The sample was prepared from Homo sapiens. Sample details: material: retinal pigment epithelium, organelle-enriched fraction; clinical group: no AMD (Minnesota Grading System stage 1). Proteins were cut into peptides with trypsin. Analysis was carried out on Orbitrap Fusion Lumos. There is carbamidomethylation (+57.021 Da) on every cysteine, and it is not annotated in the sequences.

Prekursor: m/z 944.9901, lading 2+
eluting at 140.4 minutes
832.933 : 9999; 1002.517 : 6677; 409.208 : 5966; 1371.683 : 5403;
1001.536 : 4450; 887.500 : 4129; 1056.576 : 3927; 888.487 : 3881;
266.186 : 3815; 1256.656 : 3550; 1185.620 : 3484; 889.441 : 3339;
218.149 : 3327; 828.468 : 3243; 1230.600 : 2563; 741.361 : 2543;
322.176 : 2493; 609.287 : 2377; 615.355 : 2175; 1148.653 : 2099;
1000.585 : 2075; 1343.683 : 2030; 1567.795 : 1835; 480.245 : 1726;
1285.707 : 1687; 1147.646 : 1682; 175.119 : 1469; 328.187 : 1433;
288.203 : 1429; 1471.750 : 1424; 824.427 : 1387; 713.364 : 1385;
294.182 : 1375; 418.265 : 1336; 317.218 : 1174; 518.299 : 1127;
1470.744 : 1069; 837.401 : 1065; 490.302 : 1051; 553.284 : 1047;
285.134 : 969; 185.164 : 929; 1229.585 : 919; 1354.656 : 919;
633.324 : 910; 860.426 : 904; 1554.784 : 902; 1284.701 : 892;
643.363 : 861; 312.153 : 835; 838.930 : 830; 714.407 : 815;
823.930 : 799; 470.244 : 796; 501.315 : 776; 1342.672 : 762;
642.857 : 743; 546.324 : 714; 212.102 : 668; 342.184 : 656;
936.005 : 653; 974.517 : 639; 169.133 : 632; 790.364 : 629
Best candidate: (pyro)-QLPPVDAELDNVNNVLR (very high)
Molecular formula: C82H133N23O28
Theoretical neutral mass: 1887.9690 Da
Precursor error: -1.8 ppm
Explained intensity: 48%
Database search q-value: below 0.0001
From protein: Prominin-1 (PROM1, O43490)
Residues: 334-350
Species: Homo sapiens
Observed mass: 1887.966 Da
Labelled peaks:
832.933 : 9999 (y15++); 1002.517 : 6677 (?); 409.208 : 5966 (internal-PPVD); 1371.683 : 5403 (y12);
1001.536 : 4450 (?); 887.500 : 4129 (?); 1056.576 : 3927 (y9); 888.487 : 3881 (?);
266.186 : 3815 (?); 1256.656 : 3550 (y11); 1185.620 : 3484 (y10); 889.441 : 3339 (?);
218.149 : 3327 (?); 828.468 : 3243 (y7); 1230.600 : 2563 (?); 741.361 : 2543 (?);
322.176 : 2493 (b3); 609.287 : 2377 (internal-PPVDAE); 615.355 : 2175 (y5); 1148.653 : 2099 (?);
1000.585 : 2075 (?); 1343.683 : 2030 (?); 1567.795 : 1835 (y14); 480.245 : 1726 (internal-PPVDA);
1285.707 : 1687 (?); 1147.646 : 1682 (?); 175.119 : 1469 (y1); 328.187 : 1433 (?);
288.203 : 1429 (y2); 1471.750 : 1424 (y13 M+1); 824.427 : 1387 (y15-NH3++); 713.364 : 1385 (?);
294.182 : 1375 (a3); 418.265 : 1336 (?); 317.218 : 1174 (?); 518.299 : 1127 (b5);
1470.744 : 1069 (y13); 837.401 : 1065 (?); 490.302 : 1051 (a5); 553.284 : 1047 (?);
285.134 : 969 (?); 185.164 : 929 (?); 1229.585 : 919 (?); 1354.656 : 919 (y12-NH3);
633.324 : 910 (b6); 860.426 : 904 (?); 1554.784 : 902 (?); 1284.701 : 892 (?);
643.363 : 861 (?); 312.153 : 835 (internal-PVD); 838.930 : 830 (?); 714.407 : 815 (?);
823.930 : 799 (y15-H2O++); 470.244 : 796 (?); 501.315 : 776 (y4); 1342.672 : 762 (?);
642.857 : 743 (?); 546.324 : 714 (?); 212.102 : 668 (?); 342.184 : 656 (?);
936.005 : 653 (?); 974.517 : 639 (?); 169.133 : 632 (?); 790.364 : 629 (?)
Probable co-eluting peptide: VLDFEHFLPMLQTVAK (2+, m/z 944.50): y2 218.149, y3 317.218, b3 328.187, y4 418.265, y5 546.324, y8 887.500, y9 1000.585, y10 1147.646